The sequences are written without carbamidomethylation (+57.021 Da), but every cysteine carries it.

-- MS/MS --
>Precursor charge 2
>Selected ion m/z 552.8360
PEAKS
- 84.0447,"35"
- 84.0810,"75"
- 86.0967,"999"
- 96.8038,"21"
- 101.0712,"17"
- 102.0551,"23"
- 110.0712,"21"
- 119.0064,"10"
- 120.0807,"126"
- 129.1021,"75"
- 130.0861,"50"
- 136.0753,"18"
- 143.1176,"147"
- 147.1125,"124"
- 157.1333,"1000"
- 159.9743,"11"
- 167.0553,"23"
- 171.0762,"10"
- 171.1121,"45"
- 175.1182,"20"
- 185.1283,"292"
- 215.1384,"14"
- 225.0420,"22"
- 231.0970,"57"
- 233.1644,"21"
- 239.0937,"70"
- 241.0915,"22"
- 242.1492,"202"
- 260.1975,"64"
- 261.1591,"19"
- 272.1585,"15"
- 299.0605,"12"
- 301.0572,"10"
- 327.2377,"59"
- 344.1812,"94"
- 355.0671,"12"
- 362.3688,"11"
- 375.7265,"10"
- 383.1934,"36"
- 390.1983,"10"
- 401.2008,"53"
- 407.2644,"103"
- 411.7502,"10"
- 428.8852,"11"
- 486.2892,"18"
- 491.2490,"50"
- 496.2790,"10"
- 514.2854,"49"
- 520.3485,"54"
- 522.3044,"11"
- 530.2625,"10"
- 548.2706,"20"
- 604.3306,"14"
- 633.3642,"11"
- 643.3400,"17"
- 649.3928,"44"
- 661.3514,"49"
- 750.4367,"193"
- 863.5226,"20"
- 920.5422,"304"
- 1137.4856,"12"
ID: ALGITEIFIK - high, 99%
PTMs: none
Elemental formula: C53H89N11O14
Monoisotopic mass: 1103.6590 Da
Precursor error: -1.4 ppm
Share of listed intensity explained: 87%
Protein match: Neuroserpin (SERPINI1, Q99574)
Residues: 309-318
Measured neutral mass: 1103.657 Da
Order not shown by the fragments: A1-L2
Peak labels:
  147.1125 y_1+
  260.1975 y_2+
  407.2644 y_3+
  520.3485 y_4+
  649.3928 y_5+
  750.4367 y_6+
  375.7265 y_6++
  863.5226 y_7+
  920.5422 y_8+
  185.1283 b_2+
  242.1492 b_3+
  129.1021 y_1-H2O+
  130.0861 y_1-NH3+
  157.1333 a_2+
  143.1176 internal LG-CO
  171.1121 internal LG
  215.1384 internal IT
  231.0970 internal TE
  233.1644 internal IF-CO
  261.1591 internal IF
  272.1585 internal GIT
  344.1812 internal ITE
  401.2008 internal GITE
  491.2490 internal TEIF
  84.0447 imm(E-H2O)
  84.0810 imm(K-NH3)
  86.0967 imm(L/I)
  102.0551 imm(E)
  120.0807 imm(F)

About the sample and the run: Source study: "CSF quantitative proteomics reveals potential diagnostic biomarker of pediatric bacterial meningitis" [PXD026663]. Species sampled: Homo sapiens. Conditions of this sample: material: cerebrospinal fluid. The protease used was trypsin. Which instrument? Q Exactive. Where isotope peaks gave a fragment's charge, it was converted to its singly charged m/z.